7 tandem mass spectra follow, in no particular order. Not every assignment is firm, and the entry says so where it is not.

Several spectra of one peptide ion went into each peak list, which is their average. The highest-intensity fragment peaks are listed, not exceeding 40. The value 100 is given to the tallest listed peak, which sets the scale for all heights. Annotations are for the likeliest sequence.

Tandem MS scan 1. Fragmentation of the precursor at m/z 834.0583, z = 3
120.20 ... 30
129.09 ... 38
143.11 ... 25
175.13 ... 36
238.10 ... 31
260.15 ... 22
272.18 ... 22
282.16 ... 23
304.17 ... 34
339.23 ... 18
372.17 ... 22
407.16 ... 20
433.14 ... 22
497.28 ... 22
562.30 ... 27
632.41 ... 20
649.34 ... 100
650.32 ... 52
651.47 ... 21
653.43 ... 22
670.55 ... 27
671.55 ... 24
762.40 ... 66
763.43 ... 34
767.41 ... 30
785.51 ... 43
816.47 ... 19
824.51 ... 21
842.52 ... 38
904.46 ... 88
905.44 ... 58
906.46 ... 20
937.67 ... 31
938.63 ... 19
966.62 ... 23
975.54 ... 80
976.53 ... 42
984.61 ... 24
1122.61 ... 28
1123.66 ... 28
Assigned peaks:
  649.34 y(5)
  904.46 y(8)
  975.54 y(9)
  762.40 y(6)
  905.44 y(8) iso1
  650.32 y(5) iso1
  785.51 b(17)-H3PO4++
  976.53 y(9) iso1
  175.13 y(1)
  304.17 y(2)
  238.10 b(3)-H3PO4
  120.20 immonium F
  1122.61 y(10)
  562.30 y(4)
  433.14 y(3)
  816.47 y(7)-NH3
  339.23 b(4)-H3PO4
Peptide call: S[+79.9663]APTTPIKDGAASTFAAALSEEER
Est. probability: 0.40
Other possibilities: SAPTT[+79.9663]PIKDGAASTFAAALSEEER (confidence 0.30); SAPTTPIKDGAAS[+79.9663]TFAAALSEEER (confidence 0.15); SAPT[+79.9663]TPIKDGAASTFAAALSEEER (confidence 0.10)
Too few site-determining ions to place the modification firmly.

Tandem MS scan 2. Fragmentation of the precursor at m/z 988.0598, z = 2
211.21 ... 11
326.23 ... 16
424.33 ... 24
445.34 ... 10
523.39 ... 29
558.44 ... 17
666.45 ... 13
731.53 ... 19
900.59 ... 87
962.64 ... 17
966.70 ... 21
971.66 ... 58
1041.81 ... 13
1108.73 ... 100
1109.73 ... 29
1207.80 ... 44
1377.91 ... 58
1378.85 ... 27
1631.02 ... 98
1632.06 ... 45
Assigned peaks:
  1108.73 y(10)
  1631.02 y(16)
  900.59 y(8)
  971.66 y(9)
  1377.91 y(13)
  1632.06 y(16) iso1
  1207.80 y(11)
  1109.73 y(10) iso1
  1378.85 y(13) iso1
  424.33 b(5)-H2O
  326.23 y(3)-NH3
Peptide call: SGTVPGVGLVHAPFSLLPAR
Est. probability: 0.90

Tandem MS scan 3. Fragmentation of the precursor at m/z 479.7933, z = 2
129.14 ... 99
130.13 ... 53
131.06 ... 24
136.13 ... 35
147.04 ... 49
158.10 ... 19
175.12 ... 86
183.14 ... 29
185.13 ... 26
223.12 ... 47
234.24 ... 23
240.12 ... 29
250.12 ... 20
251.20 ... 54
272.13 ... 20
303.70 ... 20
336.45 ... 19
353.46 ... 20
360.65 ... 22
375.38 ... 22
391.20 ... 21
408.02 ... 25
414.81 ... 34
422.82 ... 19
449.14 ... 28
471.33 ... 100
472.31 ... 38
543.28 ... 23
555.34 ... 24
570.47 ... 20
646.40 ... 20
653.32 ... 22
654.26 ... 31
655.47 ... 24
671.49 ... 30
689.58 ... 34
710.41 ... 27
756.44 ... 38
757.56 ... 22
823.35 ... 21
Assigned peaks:
  129.14 a(1)
  175.12 y(1)
  689.58 y(6)
  671.49 b(6)
  653.32 b(6)-H2O
  570.47 b(5)
  158.10 y(1)-NH3
  336.45 b(6)++ or y(6)-H2O++
Peptide call: RLNSVTIR
Est. probability: 0.95

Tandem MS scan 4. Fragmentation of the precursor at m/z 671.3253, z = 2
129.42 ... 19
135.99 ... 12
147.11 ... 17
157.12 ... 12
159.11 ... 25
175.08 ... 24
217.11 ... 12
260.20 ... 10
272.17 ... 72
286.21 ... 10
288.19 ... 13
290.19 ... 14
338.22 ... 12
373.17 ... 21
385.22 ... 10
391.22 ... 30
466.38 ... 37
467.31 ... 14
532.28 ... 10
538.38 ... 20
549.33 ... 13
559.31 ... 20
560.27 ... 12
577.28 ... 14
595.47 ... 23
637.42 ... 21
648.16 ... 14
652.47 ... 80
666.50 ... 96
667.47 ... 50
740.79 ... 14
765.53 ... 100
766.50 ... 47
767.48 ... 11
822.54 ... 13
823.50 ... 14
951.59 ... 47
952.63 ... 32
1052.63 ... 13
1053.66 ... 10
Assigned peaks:
  765.53 y(6)
  666.50 y(5)
  272.17 b(3)-H2O
  667.47 y(5) iso1
  766.50 y(6) iso1
  951.59 y(7)
  466.38 y(3)
  952.63 y(7) iso1
  391.22 b(4)
  159.11 immonium W
  175.08 b(2)
  595.47 y(4)
  373.17 b(4)-H2O
  559.31 b(5)-H2O
  147.11 a(2) or y(1)
  290.19 b(3)
  467.31 y(3) iso1
  577.28 b(5)
  549.33 a(5)
  1052.63 y(8)
  157.12 b(2)-H2O
  286.21 y(2)-NH3
  1053.66 y(8) iso1
Peptide call: SSDTWVAEYRK
Est. probability: 0.99

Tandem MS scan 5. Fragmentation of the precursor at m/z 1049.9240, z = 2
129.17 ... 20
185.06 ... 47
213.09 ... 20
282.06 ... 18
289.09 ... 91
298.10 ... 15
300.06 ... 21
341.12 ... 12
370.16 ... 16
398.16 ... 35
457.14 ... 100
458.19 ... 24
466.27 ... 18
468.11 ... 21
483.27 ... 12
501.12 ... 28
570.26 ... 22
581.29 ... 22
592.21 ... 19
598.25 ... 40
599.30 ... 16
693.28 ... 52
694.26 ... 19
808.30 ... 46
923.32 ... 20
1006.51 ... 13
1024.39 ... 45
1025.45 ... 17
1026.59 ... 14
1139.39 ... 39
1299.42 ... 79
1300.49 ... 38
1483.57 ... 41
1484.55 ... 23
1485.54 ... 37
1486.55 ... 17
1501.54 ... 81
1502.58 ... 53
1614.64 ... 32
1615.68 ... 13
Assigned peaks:
  457.14 a(4)
  289.09 y(2)
  1501.54 y(12)
  1299.42 y(11)
  1502.58 y(12) iso1
  693.28 y(6)
  185.06 b(2)
  808.30 y(7)
  1024.39 y(9)
  598.25 b(5)
  1139.39 y(10)
  1300.49 y(11) iso1
  1614.64 y(13)
  570.26 a(5) or y(10)++
  581.29 b(5)-NH3
  468.11 b(4)-NH3
  923.32 y(8)
  694.26 y(6) iso1
  592.21 y(5)
  282.06 b(3)-NH3
  1025.45 y(9) iso1
  599.30 b(5) iso1
  1006.51 y(16)++
  1615.68 y(13) iso1
Peptide call: SPNWIW[+15.9949]C[+57.0215]DTDDTSTDNR
Est. probability: 0.98

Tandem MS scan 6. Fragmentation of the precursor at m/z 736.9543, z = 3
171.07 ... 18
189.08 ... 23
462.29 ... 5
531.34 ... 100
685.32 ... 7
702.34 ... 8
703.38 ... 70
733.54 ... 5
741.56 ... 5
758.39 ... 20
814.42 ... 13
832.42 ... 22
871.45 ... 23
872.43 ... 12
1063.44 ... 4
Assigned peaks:
  531.34 y(5)
  703.38 y(7)
  189.08 a(2)
  871.45 b(8)
  832.42 y(8)
  758.39 b(7)
  814.42 y(8)-H2O
  872.43 b(8) iso1
  685.32 y(7)-H2O
  733.54 b(14)-H3PO4++
Peptide call: TDSFHLGLS[+79.9663]S[+79.9663]GDEGDAPSTR
Est. probability: 0.80

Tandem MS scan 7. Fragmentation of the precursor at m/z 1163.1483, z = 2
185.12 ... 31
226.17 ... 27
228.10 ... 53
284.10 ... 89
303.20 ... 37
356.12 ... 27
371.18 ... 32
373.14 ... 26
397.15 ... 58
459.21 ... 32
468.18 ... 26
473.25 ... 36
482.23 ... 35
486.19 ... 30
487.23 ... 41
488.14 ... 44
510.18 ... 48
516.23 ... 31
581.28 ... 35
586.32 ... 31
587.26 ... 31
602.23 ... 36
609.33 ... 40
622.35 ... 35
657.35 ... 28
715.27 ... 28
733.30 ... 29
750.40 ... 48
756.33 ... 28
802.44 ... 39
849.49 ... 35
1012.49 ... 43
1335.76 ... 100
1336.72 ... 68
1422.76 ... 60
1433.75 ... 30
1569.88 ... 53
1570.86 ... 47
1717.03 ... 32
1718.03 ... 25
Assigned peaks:
  1335.76 y(11)
  1336.72 y(11) iso1
  1422.76 y(12)
  1569.88 y(13)
  750.40 y(6)
  1570.86 y(13) iso1
  1012.49 y(8)
  609.33 b(6)
  622.35 y(5)
  849.49 y(7)
  1717.03 y(14)
  185.12 a(2)
  733.30 y(6)-NH3
  756.33 b(7)
  468.18 a(5)
  1718.03 y(14) iso1
Peptide call: VLGPELFFSPLLYVQITNFK
Est. probability: 0.90

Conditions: Source organism: Zea mays. Fragmentation = HCD. Fragments were measured at unit resolution, so match them within 0.5 m/z.